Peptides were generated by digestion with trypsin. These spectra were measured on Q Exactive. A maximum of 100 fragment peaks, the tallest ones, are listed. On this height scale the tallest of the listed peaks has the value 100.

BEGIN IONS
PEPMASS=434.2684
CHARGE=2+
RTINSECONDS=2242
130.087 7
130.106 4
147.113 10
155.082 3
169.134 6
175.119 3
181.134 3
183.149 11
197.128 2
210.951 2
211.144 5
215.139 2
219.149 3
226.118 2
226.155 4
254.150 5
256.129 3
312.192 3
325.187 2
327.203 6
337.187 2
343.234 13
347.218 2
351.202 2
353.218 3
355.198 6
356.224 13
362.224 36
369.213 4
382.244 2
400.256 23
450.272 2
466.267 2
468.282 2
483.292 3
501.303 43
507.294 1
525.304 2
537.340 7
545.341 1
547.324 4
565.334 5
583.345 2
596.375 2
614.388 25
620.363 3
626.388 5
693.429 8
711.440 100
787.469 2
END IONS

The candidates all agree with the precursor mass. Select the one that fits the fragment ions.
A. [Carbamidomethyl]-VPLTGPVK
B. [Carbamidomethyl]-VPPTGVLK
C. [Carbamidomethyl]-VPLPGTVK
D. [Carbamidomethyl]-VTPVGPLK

Option A.

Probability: 90%
Matched peaks:
711.440  y7
501.303  y5
614.388  y6
400.256  y4
343.234  y3
356.224  y7²⁺
183.149  internal PL-CO
147.113  y1
693.429  y7-H2O
130.087  y1-NH3
169.134  internal PV-CO
355.198  internal TGPV
565.334  internal PLTGPV
211.144  internal PL
254.150  b2
369.213  internal PLTG
226.155  a2
256.129  internal TGP
155.082  internal GP
312.192  internal PLT
483.292  y5-H2O
596.375  y6-H2O
525.304  b5
197.128  internal PV
215.139  internal LT
466.267  internal PLTGP
347.218  y7-H2O²⁺
450.272  b4-H2O
468.282  b4
382.244  y4-H2O
507.294  b5-H2O